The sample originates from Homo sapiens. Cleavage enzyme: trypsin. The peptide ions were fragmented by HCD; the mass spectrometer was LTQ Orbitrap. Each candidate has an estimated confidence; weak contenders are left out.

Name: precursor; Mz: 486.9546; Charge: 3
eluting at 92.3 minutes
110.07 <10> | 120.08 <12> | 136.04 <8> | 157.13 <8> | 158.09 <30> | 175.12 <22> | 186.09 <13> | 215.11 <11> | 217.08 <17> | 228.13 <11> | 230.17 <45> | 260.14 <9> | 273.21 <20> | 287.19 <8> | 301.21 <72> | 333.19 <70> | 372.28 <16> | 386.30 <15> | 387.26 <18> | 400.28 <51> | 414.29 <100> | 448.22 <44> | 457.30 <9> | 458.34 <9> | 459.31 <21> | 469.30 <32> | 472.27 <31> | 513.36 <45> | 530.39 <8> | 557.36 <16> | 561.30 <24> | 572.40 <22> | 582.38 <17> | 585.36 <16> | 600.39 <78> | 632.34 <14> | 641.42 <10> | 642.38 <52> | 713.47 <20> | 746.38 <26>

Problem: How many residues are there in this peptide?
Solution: Its length is 12 residues.

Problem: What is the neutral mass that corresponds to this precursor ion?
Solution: 1457.842 Da, the result of (m/z minus 1.00728) times 3.

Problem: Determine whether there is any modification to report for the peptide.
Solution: The answer is yes: a TMT 6/10/11-plex tag on the N-terminus.

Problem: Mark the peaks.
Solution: 158.09 is y1-NH3, 175.12 is y1, 186.09 is int(NA), 215.11 is y2-NH3, 217.08 is int(DT), 228.13 is int(IN), 230.17 is cleaved tag, 273.21 is a1, 301.21 is b1, 333.19 is y3, 372.28 is a2, 400.28 is b2, 448.22 is y4, 459.31 is a3, 469.30 is b3-H2O, 561.30 is y5, 572.40 is a4, 582.38 is b4-H2O, 600.39 is b4, 632.34 is y6, 713.47 is b5, 746.38 is y7

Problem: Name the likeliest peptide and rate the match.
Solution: [TMT6plex]-AVSLINAIDTGR
Chance of being right: 99%
Other possibilities: none

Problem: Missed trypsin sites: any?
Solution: Missed sites: 0.

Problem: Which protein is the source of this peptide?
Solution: COMM domain-containing protein 10 (COMMD10, Q9Y6G5), residues 18 to 29.

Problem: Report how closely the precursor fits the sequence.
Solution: Using the theoretical m/z of 486.9541, one obtains an error of +1.0 ppm.